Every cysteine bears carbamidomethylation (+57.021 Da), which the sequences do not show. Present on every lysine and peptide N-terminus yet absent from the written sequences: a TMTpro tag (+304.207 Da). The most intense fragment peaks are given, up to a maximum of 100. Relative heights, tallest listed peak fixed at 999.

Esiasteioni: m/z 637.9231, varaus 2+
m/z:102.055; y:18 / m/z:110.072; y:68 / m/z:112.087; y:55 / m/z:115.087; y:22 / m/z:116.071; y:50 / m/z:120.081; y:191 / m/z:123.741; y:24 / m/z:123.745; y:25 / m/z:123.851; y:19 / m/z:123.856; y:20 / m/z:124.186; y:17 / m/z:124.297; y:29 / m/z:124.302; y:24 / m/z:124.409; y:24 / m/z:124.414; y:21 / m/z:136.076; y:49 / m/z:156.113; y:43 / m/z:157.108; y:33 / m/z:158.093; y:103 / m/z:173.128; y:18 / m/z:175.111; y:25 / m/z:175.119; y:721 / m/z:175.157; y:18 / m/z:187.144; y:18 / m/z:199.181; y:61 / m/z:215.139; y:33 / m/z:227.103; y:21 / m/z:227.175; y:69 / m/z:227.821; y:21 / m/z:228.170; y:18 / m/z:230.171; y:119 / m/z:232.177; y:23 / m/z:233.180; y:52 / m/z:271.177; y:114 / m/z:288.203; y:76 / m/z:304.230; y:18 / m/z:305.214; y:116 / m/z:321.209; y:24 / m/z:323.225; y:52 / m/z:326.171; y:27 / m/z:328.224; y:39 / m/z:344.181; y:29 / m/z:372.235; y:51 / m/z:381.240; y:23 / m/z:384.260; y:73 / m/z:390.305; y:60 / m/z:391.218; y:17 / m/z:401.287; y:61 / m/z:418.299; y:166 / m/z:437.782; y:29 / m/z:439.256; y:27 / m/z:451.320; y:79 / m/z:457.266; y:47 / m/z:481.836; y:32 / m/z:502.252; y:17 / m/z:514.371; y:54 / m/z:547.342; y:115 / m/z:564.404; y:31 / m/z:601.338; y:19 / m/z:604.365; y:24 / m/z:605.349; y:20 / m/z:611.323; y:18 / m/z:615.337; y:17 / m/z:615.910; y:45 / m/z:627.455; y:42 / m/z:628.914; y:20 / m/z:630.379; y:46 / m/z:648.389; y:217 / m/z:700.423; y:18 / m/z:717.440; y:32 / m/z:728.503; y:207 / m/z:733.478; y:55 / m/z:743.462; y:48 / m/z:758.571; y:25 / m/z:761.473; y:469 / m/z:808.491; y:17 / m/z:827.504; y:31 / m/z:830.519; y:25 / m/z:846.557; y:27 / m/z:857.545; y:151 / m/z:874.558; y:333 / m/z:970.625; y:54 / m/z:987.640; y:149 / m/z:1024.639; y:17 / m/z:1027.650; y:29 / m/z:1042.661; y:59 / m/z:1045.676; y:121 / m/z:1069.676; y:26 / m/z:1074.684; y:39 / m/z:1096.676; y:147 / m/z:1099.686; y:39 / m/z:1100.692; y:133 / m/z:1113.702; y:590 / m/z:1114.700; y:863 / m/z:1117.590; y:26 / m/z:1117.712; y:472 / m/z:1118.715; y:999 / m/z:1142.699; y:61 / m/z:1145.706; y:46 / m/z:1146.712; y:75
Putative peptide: LETLILLR
Probability correct: 0.40
Alternatives: IETLILLR, 0.15; LETLILIR, 0.15; LETIILLR, 0.15
Leucine and isoleucine cannot be told apart here.
Observed mass: 1273.832 Da
Assigned peaks (top candidate): 102.055 = imm(E), 112.087 = imm(R-NH3), 157.108 = y1-H2O, 158.093 = y1-NH3, 175.119 = y1, 271.177 = y2-NH3, 288.203 = y2, 305.214 = intact tag, 326.171 = internal ETL-H2O, 328.224 = internal TLI, 344.181 = internal ETL, 384.260 = y3-NH3, 390.305 = a1, 401.287 = y3, 418.299 = b1, 457.266 = internal ETLI, 514.371 = y4, 547.342 = b2, 627.455 = y5, 628.914 = prec-H2O²⁺, 630.379 = b3-H2O, 648.389 = b3, 728.503 = y6, 733.478 = a4, 743.462 = b4-H2O, 761.473 = b4, 846.557 = a5, 857.545 = y7, 874.558 = b5, 987.640 = b6

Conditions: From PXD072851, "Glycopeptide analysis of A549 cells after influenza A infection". Sample details: organism: Homo sapiens; influenza A virus; strain: A549; material: cells; fraction: F14. Proteins were subjected to digestion with trypsin. Fragmentation mode: HCD.